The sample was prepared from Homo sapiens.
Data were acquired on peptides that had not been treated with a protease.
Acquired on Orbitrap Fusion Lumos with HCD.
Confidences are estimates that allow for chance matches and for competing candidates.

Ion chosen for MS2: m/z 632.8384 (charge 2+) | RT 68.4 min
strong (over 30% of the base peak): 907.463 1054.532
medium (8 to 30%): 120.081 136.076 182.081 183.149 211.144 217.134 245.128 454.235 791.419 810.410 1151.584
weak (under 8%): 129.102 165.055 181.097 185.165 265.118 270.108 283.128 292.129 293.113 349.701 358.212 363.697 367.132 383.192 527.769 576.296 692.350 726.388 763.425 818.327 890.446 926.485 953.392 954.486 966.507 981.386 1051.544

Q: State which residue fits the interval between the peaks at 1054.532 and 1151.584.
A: For a gap of 97.052, the match is proline (P), with residue mass 97.053.

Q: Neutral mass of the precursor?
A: With 1.00728 as the proton mass, (m/z − 1.00728) × 2 = 1263.662 Da.

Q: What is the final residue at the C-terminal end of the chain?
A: Tyrosine [Y].

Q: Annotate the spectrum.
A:
- y1, 182.081
- y7, 810.410
- y8, 907.463
- y8 2+, 454.235
- y9, 1054.532
- y9 2+, 527.769
- y10, 1151.584
- y10 2+, 576.296
- b2, 211.144
- b3, 358.212
- a2, 183.149
- internal PF-CO, 217.134
- internal PF, 245.128
- immonium F, 120.081
- immonium Y, 136.076

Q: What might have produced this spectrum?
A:
* IPFPSGRTNLY, 0.99

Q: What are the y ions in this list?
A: y1, y7, y8, y9 and y10.

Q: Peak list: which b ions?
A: b2 and b3.